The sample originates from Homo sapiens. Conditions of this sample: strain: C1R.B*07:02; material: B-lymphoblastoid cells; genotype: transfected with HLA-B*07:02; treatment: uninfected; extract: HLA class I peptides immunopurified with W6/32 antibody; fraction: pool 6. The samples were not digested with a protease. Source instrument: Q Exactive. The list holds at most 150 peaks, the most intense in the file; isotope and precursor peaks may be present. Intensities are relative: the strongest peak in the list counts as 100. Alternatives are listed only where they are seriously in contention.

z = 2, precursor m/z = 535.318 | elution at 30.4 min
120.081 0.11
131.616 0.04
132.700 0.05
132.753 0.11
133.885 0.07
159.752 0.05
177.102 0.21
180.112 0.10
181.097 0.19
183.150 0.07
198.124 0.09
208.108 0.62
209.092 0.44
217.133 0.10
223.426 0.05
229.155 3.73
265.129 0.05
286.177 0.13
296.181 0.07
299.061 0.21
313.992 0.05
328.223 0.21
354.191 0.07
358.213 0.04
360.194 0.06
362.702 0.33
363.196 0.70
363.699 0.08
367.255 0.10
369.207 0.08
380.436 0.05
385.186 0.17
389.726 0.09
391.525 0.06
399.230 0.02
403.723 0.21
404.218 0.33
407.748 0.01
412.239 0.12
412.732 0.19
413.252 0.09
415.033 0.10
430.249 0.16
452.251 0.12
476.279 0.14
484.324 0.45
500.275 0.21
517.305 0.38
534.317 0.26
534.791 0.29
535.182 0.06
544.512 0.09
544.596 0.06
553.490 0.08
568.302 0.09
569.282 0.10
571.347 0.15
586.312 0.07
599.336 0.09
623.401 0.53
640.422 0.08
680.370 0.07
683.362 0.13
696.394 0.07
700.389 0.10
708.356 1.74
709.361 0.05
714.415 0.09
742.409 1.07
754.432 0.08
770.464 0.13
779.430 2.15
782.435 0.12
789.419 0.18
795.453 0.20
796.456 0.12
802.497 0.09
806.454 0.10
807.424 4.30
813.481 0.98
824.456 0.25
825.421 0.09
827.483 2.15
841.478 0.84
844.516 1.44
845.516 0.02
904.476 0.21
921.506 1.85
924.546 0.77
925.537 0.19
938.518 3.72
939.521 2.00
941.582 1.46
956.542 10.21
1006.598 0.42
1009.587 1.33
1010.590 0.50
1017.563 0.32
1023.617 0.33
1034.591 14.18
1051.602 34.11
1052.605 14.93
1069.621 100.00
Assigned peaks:
m/z 229.155: y2 +PL
m/z 328.223: y3 +V
m/z 484.324: y4 +R
m/z 640.422: y5 +R
m/z 844.516: y7 +GF
m/z 586.312: b5
m/z 742.409: b6 +R
m/z 841.478: b7 +V
m/z 623.401: y5-NH3
m/z 770.464: y6-NH3
m/z 827.483: y7-NH3
m/z 924.546: y8-NH3
m/z 208.108: b2-H2O
m/z 209.092: b2-NH3
m/z 265.129: b3-H2O
m/z 568.302: b5-H2O
m/z 569.282: b5-NH3
m/z 362.702: b6-H2O^2
m/z 363.196: b6-NH3^2
m/z 824.456: b7-NH3
m/z 412.239: b7-H2O^2
m/z 412.732: b7-NH3^2
m/z 921.506: b8-NH3
m/z 198.124: a2
m/z 714.415: a6
m/z 813.481: a7
m/z 1069.621: prec
m/z 120.081: imm(F)
m/z 363.699: b6-NH3^2 iso1
m/z 845.516: y7 iso1
Peptide candidates:
1) QPGFRRVPL	probable, 90%
Mods: none
Elemental formula: C49H80N16O11
Theoretical neutral mass: 1068.6192 Da
Explained intensity: 54%
Protein match: Adenine nucleotide translocase lysine N-methyltransferase (ANTKMT, Q9BQD7)
Residues: 43-51
Precursor neutral mass: 1068.621 Da
Residues the ladder does not order: Q1-P2, G3-F4, P8-L9